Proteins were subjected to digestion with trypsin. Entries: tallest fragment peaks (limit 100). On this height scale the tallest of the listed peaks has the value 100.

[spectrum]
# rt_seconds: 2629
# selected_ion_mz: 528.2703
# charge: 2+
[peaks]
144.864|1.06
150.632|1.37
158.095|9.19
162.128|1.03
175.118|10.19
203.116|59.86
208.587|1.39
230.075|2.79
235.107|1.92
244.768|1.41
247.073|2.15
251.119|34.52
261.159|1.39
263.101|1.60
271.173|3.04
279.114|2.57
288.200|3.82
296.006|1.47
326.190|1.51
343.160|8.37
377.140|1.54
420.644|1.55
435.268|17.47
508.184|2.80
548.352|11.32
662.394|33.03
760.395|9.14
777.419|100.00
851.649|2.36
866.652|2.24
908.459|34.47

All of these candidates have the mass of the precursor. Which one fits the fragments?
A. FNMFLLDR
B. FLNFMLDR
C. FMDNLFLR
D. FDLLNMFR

Option C, FMDNLFLR. For the b and y ions, the match counts are 2 for A, 3 for B, 9 for C and 3 for D.

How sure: confident, 99%
Peak identities: 175.118 = y1, 230.075 = internal DN, 247.073 = internal MD, 251.119 = a2, 261.159 = internal LF, 271.173 = y2-NH3, 279.114 = b2, 288.200 = y2, 343.160 = internal DNL, 435.268 = y3, 508.184 = b4, 548.352 = y4, 662.394 = y5, 760.395 = y6-NH3, 777.419 = y6, 908.459 = y7